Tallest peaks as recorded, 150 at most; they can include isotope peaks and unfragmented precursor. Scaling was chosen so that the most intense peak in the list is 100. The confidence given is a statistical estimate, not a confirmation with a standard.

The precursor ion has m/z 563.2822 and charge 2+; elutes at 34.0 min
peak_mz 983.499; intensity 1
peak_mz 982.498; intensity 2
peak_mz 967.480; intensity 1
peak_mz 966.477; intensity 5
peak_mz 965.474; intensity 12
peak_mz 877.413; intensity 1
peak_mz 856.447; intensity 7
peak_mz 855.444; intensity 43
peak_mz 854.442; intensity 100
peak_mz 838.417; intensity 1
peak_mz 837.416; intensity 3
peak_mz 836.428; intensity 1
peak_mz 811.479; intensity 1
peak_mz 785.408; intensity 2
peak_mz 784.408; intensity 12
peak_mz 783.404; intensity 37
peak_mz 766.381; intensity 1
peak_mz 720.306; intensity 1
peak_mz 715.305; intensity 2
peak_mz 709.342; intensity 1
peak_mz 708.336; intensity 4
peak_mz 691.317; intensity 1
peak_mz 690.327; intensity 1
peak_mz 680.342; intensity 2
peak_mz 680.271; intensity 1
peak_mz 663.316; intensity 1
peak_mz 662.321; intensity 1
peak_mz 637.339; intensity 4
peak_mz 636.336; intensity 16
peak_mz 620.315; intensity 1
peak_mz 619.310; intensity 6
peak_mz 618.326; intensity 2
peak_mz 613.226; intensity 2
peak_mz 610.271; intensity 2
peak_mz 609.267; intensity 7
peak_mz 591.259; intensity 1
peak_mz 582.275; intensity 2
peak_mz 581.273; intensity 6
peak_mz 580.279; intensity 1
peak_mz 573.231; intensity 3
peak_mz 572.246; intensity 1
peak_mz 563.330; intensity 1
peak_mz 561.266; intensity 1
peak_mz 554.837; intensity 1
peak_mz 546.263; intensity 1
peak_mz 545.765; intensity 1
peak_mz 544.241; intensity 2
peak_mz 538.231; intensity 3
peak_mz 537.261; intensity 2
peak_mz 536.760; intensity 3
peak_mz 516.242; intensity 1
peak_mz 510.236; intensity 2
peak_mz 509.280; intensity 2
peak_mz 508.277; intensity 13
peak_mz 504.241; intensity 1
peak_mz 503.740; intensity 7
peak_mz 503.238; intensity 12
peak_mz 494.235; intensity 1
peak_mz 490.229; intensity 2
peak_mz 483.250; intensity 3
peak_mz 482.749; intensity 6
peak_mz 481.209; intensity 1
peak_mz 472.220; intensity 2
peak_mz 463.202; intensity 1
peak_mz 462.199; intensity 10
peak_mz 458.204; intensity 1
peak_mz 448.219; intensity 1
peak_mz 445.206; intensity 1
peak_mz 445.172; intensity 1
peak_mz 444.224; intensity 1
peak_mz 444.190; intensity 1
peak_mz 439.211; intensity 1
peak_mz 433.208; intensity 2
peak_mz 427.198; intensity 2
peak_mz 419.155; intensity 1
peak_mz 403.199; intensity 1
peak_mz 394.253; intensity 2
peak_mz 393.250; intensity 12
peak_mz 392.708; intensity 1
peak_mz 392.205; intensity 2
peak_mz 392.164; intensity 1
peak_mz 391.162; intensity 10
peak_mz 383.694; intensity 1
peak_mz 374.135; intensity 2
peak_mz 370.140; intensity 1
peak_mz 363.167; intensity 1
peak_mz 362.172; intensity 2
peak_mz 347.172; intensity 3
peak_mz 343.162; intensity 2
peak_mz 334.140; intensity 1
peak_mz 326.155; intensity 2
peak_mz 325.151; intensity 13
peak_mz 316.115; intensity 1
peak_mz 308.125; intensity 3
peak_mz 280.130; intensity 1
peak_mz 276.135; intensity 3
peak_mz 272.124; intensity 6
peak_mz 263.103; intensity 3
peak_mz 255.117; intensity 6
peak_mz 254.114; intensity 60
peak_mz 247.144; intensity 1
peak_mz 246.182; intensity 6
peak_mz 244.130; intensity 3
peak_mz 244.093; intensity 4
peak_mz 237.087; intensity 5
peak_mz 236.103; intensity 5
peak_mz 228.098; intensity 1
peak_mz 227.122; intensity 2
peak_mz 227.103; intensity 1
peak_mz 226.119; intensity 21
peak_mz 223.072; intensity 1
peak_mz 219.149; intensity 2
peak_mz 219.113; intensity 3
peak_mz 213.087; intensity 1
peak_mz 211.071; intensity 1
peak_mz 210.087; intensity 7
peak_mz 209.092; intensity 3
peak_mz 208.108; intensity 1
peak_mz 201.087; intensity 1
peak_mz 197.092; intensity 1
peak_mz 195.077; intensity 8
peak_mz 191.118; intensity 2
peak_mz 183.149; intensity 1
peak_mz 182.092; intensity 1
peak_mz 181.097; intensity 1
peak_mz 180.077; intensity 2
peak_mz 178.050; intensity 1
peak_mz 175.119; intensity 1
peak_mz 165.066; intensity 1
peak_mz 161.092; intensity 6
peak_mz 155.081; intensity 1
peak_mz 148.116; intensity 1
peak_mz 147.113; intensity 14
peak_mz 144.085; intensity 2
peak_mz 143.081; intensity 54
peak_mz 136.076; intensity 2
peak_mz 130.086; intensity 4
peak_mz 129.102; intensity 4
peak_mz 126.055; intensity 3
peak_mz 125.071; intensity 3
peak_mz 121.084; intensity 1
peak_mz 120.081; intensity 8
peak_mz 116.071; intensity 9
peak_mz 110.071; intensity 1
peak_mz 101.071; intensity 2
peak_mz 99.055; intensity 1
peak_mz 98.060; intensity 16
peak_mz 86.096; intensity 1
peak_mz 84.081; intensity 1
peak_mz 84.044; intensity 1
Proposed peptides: {"(ac)-TQAFQDFVK": 0.90}
Modified residues: acetylation on the N-terminus | Monoisotopic mass: 1124.5502 Da | Error: -0.3 ppm | Backbone bonds with an ion: 8 of 8 | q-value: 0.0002 | Order not fixed by the main ion series: none
Matched peaks: immonium Q-NH3 = 84.044; immonium K-NH3 = 84.081; immonium Q = 101.071; a1 = 116.071; immonium F = 120.081; immonium F 13C = 121.084; y1-H2O = 129.102; y1-NH3 = 130.086; y1 = 147.113; y1 13C = 148.116; int. AF-CO = 191.118; int. AF = 219.113; int. FV-CO = 219.149; int. QD = 244.093; a2 = 244.130; y2 = 246.182; int. FV = 247.144; b2-H2O = 254.114; b2-H2O 13C = 255.117; int. DF = 263.103; b2 = 272.124; int. FQ = 276.135; b3-H2O = 325.151; b3-H2O 13C = 326.155; b3 = 343.162; int. QAF = 347.172; int. DFV = 362.172; y6-NH3 2+ = 383.694; int. FQD = 391.162; int. FQD 13C = 392.164; y6 2+ = 392.205; y6 2+ 13C = 392.708; y3 = 393.250; y3 13C = 394.253; int. AFQD = 462.199; int. AFQD 13C = 463.202; b4-H2O = 472.220; y8-H2O 2+ = 482.749; y8-H2O 2+ 13C = 483.250; b4 = 490.229; y4 = 508.277; y4 13C = 509.280; int. FQDF = 538.231; y5-H2O = 618.326; y5-NH3 = 619.310; y5-NH3 13C = 620.315; y5 = 636.336; y5 13C = 637.339; b6-H2O = 715.305; y6-NH3 = 766.381; y6 = 783.404; y6 13C = 784.408; y6 13C2 = 785.408; y7-H2O = 836.428; y7-NH3 = 837.416; y7-NH3 13C = 838.417; y7 = 854.442; y7 13C = 855.444; y7 13C2 = 856.447; y8-NH3 = 965.474; y8-NH3 13C = 966.477; y8-NH3 13C2 = 967.480; y8 = 982.498; y8 13C = 983.499

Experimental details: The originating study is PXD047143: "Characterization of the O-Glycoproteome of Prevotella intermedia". The sample is from Prevotella intermedia ATCC 25611 = DSM 20706. The sample: strain: ATCC 25611. Proteins were subjected to digestion with trypsin. The measurements were made on Orbitrap Fusion Lumos.